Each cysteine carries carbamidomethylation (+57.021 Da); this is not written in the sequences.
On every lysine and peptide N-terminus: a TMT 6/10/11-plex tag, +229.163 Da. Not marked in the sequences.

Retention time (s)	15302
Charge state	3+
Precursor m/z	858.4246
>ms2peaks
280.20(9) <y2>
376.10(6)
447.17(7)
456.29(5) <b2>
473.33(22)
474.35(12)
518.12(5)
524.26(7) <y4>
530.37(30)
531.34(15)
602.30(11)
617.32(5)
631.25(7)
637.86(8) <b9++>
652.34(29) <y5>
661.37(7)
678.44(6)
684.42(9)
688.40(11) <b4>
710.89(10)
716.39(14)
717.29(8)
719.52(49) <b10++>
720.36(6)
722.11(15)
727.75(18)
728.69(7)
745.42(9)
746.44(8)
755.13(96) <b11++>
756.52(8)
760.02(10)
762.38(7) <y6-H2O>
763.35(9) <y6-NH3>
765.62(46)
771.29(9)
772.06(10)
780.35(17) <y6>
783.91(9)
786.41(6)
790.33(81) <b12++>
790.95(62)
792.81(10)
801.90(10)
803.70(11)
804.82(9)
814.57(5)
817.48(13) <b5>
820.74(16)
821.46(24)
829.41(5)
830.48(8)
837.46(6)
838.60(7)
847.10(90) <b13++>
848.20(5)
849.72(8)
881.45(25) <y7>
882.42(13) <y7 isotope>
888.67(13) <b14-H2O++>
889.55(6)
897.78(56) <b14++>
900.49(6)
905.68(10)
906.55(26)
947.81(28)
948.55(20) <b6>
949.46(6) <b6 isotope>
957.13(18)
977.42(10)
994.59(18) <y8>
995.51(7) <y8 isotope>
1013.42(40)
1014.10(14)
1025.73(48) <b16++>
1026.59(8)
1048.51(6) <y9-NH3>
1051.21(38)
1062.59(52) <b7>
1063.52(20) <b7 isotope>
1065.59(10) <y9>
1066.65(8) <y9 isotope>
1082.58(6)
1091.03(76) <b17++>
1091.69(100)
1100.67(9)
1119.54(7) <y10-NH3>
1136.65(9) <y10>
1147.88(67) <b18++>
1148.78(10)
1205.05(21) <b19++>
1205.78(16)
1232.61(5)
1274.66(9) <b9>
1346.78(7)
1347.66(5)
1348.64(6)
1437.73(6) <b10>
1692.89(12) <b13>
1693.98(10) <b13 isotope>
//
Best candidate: LLTMEMNPDYAAITQQMLNF
Probability correct: 0.90
Modifications: only the fixed ones | Chemical formula: C111[13C]4H182N25[15N]O34S3 | Precursor error: -2.3 ppm | Intensity explained: 52% | Cleavages seen: 16 of 19 | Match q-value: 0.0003

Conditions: The sample material stems from Rattus norvegicus. Experimental condition: strain: Han Wistar (RjHan:WI); time: 12 weeks on diet; diet: CDAA and CSAA animals mixed in one TMT plex. The enzyme used for digestion was trypsin. The mass spectrometer used was Orbitrap Fusion Lumos, with CID as the fragmentation method. Fragment tolerance: 0.5 m/z.